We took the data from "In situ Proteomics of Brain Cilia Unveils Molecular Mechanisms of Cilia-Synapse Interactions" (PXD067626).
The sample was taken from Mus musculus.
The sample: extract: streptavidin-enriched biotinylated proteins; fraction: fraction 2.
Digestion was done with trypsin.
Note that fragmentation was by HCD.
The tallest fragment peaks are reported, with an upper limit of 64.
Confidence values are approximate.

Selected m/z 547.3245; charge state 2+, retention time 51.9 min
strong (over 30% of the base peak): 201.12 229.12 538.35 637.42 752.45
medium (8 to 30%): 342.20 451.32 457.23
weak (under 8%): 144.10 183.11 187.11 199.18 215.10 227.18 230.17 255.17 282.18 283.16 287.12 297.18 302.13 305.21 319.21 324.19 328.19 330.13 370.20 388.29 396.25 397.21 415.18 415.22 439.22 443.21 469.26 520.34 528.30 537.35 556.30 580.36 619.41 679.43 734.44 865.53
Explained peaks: 451.32 is y1 +K(tmtpro), 538.35 is y2 +S, 637.42 is y3 +V, 752.45 is y4 +D, 865.53 is y5 +L, 229.12 is b2 +DL, 342.20 is b3 +L, 457.23 is b4 +D, 556.30 is b5 +V, 520.34 is y2-H2O, 619.41 is y3-H2O, 734.44 is y4-H2O, 324.19 is b3-H2O, 439.22 is b4-H2O, 201.12 is a2, 528.30 is a5, 187.11 is int(VS), 199.18 is int(LL-CO), 215.10 is int(DV), 227.18 is int(LL), 302.13 is int(DVS), 328.19 is int(LDV), 415.22 is int(LDVS), 305.21 is whole tag
Top hit: DLLDVSK(tmtpro)
Reliability: almost certain, 98%
Next best: none close
Calculated mass: 1092.6351 Da
Precursor mass error: -0.6 ppm
Backbone bonds with an ion: 5 of 6
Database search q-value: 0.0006
Neutral mass: 1092.634 Da
Order taken from the database: D1-L2